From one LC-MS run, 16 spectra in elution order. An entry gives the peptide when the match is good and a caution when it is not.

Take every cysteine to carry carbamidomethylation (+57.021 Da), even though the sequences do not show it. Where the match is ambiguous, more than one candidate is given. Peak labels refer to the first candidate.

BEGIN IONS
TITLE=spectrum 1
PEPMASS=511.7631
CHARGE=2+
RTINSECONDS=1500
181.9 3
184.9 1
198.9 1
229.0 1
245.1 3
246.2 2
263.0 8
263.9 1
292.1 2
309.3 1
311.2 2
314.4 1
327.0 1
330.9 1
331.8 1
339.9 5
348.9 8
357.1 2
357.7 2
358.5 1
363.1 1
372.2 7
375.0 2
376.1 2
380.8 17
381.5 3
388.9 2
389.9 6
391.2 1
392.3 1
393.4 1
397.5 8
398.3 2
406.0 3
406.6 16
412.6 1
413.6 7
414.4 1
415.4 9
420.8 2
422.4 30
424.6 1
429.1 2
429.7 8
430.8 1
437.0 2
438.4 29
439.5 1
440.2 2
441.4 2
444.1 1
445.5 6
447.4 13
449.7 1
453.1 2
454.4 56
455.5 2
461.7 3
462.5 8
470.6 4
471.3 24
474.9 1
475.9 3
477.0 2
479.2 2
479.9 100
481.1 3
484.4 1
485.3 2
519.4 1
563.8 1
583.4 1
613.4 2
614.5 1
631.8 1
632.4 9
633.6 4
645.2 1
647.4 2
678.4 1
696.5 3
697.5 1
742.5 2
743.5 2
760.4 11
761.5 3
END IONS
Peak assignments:
y6 2+ or b6 2+	380.8
b7 2+	438.4
y7 2+	454.4
y5	632.4
y5 isotope	633.6
b5	647.4
y6 or b6	760.4
ID: DM[Oxidation]KKKIDE
Confidence in the match: 95%
Modifications: oxidation on M2
Formula: C42H75N11O16S
Calculated monoisotopic mass: 1021.5114 Da

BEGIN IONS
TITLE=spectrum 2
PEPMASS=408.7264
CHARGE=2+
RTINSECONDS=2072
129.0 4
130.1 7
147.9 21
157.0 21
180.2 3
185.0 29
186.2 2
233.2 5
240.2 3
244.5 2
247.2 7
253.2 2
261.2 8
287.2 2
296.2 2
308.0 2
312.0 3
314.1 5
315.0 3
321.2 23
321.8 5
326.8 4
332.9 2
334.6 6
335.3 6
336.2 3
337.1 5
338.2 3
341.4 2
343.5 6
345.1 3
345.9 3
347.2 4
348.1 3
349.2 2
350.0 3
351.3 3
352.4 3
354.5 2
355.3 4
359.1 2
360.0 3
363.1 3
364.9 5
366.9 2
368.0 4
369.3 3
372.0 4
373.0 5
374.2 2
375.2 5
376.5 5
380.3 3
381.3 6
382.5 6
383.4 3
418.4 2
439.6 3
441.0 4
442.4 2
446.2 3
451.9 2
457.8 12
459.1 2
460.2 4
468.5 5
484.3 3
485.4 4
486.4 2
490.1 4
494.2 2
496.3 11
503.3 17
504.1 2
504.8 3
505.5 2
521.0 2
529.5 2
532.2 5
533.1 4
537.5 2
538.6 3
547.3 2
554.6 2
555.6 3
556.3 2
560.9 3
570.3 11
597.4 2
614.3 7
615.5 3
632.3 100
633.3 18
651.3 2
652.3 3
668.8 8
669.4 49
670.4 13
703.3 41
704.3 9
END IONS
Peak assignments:
y1-H2O	130.1
y1	147.9
a2	157.0
b2	185.0
b3	314.1
y3	375.2
y4	503.3
y4 isotope	504.1
b5	570.3
y5-H2O	614.3
y5-H2O isotope	615.5
y5	632.3
y5 isotope	633.3
b6-H2O	651.3
b6-NH3	652.3
b6	669.4
b6 isotope	670.4
y6	703.3
y6 isotope	704.3
ID: IAEKQVE
Confidence in the match: 85%
Modifications: none
Formula: C35H61N9O13
Calculated monoisotopic mass: 815.4389 Da

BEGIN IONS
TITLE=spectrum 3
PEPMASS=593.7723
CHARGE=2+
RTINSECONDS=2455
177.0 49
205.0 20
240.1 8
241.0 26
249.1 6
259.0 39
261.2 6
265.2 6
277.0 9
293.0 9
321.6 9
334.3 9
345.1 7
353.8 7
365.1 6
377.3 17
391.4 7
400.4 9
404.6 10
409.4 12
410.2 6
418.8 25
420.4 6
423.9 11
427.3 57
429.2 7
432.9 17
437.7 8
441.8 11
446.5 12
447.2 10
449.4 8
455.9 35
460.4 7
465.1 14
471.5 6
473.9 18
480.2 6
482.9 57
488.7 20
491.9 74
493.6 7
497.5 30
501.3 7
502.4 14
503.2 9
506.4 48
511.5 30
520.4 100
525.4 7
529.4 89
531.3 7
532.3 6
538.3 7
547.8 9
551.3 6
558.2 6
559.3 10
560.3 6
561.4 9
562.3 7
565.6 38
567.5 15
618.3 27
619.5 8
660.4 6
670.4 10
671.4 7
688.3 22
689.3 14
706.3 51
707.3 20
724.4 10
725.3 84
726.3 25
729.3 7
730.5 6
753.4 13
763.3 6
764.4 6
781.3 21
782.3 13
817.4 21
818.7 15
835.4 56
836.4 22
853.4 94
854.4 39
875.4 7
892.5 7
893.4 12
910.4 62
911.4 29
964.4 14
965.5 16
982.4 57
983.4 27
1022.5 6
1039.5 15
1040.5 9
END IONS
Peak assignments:
a2	177.0
b2	205.0
y2	277.0
b3	334.3
y6 2+	427.3
b7 2+	455.9
y7 2+	491.9
b8 2+	520.4
y4-H2O	551.3
y8 2+	565.6
b5	618.3
b5 isotope	619.5
y5	725.3
y5 isotope	726.3
a6	753.4
b6-H2O	763.3
b6-NH3	764.4
b6	781.3
b6 isotope	782.3
y6	853.4
y6 isotope	854.4
b7-H2O	892.5
b7-NH3	893.4
b7	910.4
b7 isotope	911.4
y7-H2O	964.4
y7	982.4
y7 isotope	983.4
b8-NH3	1022.5
b8	1039.5
b8 isotope	1040.5
ID: GFEKRYEEE
Confidence in the match: 99%
Modifications: none
Formula: C52H75N13O19
Calculated monoisotopic mass: 1185.5302 Da

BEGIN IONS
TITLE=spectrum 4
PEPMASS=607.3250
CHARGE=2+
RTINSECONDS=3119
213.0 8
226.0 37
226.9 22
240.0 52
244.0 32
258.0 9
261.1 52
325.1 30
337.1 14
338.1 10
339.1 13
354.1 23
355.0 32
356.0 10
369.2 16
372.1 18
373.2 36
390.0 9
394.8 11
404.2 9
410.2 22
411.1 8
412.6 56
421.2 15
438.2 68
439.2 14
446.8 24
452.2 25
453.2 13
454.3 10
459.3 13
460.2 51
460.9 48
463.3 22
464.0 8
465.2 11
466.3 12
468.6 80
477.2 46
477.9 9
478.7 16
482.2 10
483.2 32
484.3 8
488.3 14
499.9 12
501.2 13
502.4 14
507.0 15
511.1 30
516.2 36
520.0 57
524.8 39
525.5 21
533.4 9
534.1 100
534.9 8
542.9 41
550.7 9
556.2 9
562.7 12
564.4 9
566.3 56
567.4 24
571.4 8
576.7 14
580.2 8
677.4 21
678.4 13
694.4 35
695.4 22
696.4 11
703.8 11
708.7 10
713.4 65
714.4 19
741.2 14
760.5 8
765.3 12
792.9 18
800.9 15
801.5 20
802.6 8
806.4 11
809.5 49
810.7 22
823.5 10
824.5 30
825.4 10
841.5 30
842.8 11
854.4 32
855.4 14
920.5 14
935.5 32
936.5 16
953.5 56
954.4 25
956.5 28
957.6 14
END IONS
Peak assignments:
b2	258.0
y2	261.1
b3	373.2
b4-H2O	483.2
y4	488.3
b4	501.2
y9 2+	542.9
y6	713.4
y6 isotope	714.4
y7-H2O	823.5
y7	841.5
b7	854.4
b7 isotope	855.4
b8-H2O	935.5
b8	953.5
b8 isotope	954.4
y8	956.5
y8 isotope	957.6
ID: [Acetyl]-SQDQKPKVLE
Confidence in the match: 98%
Modifications: acetylation on the N-terminus
Formula: C52H88N14O19
Calculated monoisotopic mass: 1212.6350 Da

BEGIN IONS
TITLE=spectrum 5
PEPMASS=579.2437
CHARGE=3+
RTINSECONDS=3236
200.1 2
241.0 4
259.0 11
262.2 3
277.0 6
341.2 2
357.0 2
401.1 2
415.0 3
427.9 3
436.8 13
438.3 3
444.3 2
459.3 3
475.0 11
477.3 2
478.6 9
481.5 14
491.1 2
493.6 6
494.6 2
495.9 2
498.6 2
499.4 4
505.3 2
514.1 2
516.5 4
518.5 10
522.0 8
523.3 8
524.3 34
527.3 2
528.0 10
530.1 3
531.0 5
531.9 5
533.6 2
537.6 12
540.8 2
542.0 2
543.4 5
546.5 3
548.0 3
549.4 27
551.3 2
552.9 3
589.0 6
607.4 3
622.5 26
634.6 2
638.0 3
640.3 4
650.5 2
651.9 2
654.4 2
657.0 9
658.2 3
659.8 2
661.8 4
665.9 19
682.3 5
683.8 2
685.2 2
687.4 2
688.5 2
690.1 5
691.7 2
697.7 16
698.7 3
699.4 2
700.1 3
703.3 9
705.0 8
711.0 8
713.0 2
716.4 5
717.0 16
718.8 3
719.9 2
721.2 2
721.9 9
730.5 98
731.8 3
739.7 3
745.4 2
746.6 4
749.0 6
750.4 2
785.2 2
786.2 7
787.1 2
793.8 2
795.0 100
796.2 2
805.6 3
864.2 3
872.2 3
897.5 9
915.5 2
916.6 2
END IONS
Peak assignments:
y2-H2O	259.0
y2	277.0
b7 2+	436.8
b10 2+	622.5
b11-H2O 2+	657.0
b11 2+	665.9
b12 2+	730.5
b13 2+	795.0
y7	864.2
ID: RCGFHITPCNSEEE
Confidence in the match: 95%
Modifications: only the fixed ones
Formula: C70H106N22O26S2
Calculated monoisotopic mass: 1734.7090 Da

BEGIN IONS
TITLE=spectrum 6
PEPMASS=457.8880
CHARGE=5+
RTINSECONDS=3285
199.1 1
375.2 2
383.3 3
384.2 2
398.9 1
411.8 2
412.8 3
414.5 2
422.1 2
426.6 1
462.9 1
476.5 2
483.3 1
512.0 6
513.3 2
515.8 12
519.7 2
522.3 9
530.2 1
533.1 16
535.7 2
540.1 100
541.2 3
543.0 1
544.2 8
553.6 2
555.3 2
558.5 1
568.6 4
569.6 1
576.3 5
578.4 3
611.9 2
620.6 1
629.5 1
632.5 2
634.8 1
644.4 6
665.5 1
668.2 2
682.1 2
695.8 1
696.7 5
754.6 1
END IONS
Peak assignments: -
ID: no confident match

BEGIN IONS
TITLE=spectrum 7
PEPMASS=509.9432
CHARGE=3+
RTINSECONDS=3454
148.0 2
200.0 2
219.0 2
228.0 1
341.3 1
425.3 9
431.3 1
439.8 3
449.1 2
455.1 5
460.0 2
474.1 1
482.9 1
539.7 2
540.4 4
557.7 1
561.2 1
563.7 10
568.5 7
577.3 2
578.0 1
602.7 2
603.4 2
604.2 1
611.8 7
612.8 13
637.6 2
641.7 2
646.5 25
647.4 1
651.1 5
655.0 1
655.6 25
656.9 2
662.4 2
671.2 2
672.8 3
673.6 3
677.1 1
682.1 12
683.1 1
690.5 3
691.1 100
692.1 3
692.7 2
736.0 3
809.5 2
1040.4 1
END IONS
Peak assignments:
y1	148.0
y2	219.0
b10 2+	568.5
b11 2+	611.8
b12-H2O 2+	646.5
y12 2+	651.1
b12 2+	655.6
b13-H2O 2+	682.1
b13 2+	691.1
ID: NIIKNARPDLSSAE
Confidence in the match: 90%
Modifications: none
Formula: C64H110N20O23
Calculated monoisotopic mass: 1526.8053 Da

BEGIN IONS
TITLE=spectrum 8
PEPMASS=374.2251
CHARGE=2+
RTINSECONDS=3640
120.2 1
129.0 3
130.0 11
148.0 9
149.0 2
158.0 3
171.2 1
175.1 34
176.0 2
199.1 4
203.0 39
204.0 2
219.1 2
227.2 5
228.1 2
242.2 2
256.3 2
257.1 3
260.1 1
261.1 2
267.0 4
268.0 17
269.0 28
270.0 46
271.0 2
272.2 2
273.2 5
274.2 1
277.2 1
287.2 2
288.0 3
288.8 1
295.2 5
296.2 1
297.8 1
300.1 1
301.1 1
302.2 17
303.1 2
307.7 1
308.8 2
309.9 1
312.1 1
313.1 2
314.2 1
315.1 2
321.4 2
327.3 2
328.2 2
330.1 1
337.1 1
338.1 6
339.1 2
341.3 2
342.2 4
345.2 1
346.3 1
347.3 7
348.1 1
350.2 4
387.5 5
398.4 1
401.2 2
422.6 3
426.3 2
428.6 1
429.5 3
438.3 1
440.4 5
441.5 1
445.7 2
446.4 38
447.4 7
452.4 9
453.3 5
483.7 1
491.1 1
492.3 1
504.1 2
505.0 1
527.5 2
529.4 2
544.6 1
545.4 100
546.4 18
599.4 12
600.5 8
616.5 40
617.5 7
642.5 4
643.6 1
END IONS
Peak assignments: -
ID: unidentified

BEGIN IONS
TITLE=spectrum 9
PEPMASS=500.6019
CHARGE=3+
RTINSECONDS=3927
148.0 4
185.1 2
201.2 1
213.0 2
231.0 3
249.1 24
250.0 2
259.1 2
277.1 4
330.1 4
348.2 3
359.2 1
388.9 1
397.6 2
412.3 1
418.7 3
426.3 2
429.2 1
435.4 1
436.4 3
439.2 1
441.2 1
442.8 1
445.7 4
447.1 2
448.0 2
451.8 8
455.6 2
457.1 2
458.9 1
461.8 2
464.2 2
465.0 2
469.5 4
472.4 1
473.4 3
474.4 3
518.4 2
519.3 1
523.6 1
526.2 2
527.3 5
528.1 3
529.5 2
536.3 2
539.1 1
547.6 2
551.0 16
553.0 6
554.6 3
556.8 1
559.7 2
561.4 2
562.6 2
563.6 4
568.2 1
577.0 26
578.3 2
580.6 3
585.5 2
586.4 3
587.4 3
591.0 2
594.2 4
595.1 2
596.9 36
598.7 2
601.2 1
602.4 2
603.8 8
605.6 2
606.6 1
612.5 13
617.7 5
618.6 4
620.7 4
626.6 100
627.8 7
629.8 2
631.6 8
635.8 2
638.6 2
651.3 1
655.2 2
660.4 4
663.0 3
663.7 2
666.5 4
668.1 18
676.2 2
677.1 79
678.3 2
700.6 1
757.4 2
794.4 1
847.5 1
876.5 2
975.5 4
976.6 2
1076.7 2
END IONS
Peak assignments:
y1	148.0
y2-H2O	231.0
y2	249.1
b2	277.1
y3-H2O	330.1
y3	348.2
y4	447.1
b8 2+	527.3
b9 2+	577.0
y10-NH3 2+ or y10-H2O 2+	603.8
y10 2+	612.5
b10 2+	626.6
b5	666.5
b11-H2O 2+	668.1
b11 2+	677.1
ID: YLKNFKCVVVTE
Confidence in the match: 98%
Modifications: only the fixed ones
Formula: C69H110N16O19S
Calculated monoisotopic mass: 1498.7854 Da

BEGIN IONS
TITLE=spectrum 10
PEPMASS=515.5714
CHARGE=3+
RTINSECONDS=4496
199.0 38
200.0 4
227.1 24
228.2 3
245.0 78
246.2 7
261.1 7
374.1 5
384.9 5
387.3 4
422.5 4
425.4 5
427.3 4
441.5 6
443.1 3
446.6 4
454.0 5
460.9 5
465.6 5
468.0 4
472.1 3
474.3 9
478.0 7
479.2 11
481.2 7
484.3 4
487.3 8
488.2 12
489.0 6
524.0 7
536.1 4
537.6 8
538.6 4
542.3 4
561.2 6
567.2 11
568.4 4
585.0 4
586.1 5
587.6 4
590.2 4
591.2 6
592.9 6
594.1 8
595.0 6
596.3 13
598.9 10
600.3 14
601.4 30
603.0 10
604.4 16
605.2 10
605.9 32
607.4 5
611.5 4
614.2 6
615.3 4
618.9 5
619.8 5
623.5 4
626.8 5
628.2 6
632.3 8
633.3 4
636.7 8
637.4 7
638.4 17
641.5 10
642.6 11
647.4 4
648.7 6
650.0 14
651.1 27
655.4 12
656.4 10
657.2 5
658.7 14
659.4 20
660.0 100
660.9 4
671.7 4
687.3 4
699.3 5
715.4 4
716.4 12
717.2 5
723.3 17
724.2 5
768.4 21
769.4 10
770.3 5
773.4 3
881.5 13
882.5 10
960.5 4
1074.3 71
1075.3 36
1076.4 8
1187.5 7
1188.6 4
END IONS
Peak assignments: -
ID: not identified

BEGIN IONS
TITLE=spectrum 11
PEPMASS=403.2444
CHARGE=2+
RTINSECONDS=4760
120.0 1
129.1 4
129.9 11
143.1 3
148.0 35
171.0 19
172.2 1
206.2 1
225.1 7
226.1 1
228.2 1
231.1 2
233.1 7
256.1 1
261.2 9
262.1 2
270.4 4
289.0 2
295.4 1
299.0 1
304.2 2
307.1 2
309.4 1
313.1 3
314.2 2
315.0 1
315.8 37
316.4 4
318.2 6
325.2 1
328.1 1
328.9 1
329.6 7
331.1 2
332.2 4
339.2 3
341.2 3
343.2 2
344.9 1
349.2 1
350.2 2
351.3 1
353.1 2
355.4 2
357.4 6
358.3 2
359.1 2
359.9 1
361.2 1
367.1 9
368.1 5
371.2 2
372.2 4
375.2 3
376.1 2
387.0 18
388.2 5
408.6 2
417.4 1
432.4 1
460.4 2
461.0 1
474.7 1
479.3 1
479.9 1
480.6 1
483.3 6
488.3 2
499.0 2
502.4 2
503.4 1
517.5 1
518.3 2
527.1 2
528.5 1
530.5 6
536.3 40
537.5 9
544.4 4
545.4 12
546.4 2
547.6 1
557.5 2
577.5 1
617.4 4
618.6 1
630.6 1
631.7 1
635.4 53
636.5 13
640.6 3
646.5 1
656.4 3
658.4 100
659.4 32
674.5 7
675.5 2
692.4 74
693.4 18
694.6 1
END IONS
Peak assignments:
a2	143.1
y1	148.0
b2	171.0
y2	261.2
y5 2+	318.2
y4-H2O	518.3
y4	536.3
y4 isotope	537.5
b5	545.4
b5 isotope	546.4
y5-H2O	617.4
y5	635.4
y5 isotope	636.5
b6	658.4
b6 isotope	659.4
y6	692.4
y6 isotope	693.4
ID: LGVKFLE
Confidence in the match: 90%
Modifications: none
Formula: C39H64N8O10
Calculated monoisotopic mass: 804.4745 Da

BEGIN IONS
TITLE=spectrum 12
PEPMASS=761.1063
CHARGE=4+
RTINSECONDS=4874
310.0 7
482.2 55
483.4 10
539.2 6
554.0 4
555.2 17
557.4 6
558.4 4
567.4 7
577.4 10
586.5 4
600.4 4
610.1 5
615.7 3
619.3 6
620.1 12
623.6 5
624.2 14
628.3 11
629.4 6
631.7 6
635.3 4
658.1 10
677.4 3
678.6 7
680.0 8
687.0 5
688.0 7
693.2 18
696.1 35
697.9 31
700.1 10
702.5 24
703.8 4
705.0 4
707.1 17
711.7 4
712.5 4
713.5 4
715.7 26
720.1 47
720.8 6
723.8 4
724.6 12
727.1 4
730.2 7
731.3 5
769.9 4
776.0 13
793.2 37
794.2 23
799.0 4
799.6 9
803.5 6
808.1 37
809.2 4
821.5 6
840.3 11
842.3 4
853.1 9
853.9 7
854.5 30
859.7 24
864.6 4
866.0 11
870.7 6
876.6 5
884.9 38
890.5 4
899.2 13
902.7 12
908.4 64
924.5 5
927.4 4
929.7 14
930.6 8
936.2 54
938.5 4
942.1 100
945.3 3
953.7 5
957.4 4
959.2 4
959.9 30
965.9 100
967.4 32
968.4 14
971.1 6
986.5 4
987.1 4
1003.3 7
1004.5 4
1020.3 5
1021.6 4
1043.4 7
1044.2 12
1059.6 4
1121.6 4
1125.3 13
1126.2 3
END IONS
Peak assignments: -
ID: no reliable match

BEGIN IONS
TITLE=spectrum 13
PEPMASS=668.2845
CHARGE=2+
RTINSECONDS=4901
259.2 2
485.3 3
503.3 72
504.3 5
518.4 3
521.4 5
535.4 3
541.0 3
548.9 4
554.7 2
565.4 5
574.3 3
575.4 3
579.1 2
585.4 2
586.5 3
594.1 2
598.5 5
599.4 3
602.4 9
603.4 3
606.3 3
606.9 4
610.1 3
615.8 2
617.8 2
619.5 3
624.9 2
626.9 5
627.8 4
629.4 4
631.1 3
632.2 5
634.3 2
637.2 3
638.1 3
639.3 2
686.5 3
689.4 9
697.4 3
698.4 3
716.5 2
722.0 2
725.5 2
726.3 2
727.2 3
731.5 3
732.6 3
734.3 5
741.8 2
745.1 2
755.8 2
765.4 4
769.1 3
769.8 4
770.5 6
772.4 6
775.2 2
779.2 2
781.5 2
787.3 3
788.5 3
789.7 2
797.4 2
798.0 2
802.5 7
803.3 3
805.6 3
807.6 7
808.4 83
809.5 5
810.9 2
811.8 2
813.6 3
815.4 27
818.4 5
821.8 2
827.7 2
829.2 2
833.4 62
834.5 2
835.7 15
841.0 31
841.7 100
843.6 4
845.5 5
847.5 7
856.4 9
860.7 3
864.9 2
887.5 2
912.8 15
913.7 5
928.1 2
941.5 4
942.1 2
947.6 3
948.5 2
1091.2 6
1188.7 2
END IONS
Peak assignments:
y4	503.3
y4 isotope	504.3
b5	518.4
y5	602.4
y5 isotope	603.4
b6-H2O	629.4
y6	689.4
b7	734.3
b8-H2O	815.4
y7	818.4
b8	833.4
b8 isotope	834.5
ID: MSDLAESVPEEE
Confidence in the match: 90%
Modifications: none
Formula: C54H86N12O25S
Calculated monoisotopic mass: 1334.5548 Da

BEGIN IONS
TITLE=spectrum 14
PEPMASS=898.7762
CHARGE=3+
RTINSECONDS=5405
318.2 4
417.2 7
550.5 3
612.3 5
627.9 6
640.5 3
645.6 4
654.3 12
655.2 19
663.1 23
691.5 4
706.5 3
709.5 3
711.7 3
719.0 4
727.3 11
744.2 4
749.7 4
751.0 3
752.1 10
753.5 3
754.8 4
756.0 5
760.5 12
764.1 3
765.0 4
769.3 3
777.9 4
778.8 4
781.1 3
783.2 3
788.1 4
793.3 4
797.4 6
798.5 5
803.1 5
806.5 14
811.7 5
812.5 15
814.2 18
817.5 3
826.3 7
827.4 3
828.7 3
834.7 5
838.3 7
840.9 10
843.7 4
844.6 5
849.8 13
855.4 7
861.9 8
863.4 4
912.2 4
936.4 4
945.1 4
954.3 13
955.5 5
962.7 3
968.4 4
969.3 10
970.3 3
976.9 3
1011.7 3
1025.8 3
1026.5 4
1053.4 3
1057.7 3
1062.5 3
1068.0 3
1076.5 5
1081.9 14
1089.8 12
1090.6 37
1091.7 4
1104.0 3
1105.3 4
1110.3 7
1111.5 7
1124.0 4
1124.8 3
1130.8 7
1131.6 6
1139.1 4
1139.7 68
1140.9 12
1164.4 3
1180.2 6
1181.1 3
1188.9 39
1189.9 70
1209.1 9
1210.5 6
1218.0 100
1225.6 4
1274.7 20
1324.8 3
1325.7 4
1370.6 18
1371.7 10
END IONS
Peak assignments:
y3	318.2
y4	417.2
b11 2+	663.1
b19 3+	727.3
b23 3+	849.8
y16 2+	863.4
y17 2+	945.1
b8	969.3
b8 isotope	970.3
b19 2+	1089.8
b20 2+	1139.7
b21 2+	1188.9
b22 2+	1218.0
y13	1370.6
y13 isotope	1371.7
ID: VDKSNMMYKNIPQTAVDDQVVGLE
Confidence in the match: 98%
Modifications: none
Formula: C115H188N30O40S2
Calculated monoisotopic mass: 2693.3041 Da

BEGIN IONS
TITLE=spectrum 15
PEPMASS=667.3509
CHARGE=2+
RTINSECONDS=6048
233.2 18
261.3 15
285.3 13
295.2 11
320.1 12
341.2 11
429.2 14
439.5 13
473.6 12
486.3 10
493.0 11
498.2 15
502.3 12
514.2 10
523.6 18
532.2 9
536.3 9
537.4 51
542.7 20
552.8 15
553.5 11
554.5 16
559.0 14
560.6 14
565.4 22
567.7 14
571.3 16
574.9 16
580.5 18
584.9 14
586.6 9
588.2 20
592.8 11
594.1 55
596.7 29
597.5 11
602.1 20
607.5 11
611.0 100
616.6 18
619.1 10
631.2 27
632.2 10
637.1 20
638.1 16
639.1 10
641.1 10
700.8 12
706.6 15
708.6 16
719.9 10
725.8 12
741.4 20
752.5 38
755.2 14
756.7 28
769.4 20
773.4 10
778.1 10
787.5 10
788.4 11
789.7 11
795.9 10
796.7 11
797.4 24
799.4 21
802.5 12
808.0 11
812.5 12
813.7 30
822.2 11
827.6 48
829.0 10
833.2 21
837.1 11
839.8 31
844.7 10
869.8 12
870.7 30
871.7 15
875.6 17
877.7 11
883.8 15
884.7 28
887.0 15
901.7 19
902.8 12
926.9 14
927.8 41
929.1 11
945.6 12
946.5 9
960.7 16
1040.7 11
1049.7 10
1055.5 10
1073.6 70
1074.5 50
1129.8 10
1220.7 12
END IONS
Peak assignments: -
ID: unidentified

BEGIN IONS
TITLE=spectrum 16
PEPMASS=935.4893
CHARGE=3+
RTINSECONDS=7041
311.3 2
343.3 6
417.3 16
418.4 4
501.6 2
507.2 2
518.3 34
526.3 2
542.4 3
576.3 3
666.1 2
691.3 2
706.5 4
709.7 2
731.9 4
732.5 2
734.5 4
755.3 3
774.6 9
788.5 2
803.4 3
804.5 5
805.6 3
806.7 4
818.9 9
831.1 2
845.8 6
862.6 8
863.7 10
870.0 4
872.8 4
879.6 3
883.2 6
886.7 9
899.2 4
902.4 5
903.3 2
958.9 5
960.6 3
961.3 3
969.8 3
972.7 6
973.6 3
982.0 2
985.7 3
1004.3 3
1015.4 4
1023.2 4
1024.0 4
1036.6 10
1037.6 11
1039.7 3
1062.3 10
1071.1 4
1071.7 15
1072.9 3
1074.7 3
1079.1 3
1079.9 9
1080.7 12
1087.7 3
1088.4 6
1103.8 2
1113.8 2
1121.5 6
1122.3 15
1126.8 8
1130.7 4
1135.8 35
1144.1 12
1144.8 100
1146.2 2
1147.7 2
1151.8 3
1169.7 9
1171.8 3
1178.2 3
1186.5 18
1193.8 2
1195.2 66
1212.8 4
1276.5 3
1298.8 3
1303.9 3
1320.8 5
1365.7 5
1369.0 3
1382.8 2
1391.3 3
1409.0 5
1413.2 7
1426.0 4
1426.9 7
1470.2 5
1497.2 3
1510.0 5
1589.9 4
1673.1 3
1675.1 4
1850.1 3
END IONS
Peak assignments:
y4	417.3
y4 isotope	418.4
y5	518.3
y7	732.5
b6	734.5
b14 2+	818.9
b7	862.6
b19 2+	1087.7
b10	1103.8
b20 2+	1144.1
y11-H2O	1151.8
y11	1169.7
ID: FVLCTLKPGSLYQQPLNLTITPGDE
Confidence in the match: 90%
Modifications: only the fixed ones
Formula: C127H202N30O39S
Calculated monoisotopic mass: 2803.4466 Da

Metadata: The material is from Schizosaccharomyces pombe OY26. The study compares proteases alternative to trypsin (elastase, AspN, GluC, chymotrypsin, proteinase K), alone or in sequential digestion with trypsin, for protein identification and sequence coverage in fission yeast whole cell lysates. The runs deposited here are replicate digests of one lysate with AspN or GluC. Cells lysed in RIPA with protease inhibitors, short in-gel run on 4-12% Bis-Tris gel, reduction/alkylation, in-gel digestion (AspN or GluC, 16 h), C18 StageTip desalting; nanoLC C18 110 min gradient, Orbitrap Elite, top-20 CID in ion trap. Recorded for this sample: strain: oy26; material: whole cell lysate; extract: in-gel digest with GluC. The digest was prepared with Glu-C. Mass spectrometer: LTQ Orbitrap Elite. Fragmentation method: CID. MS2 resolution: low (0.5 m/z tolerance).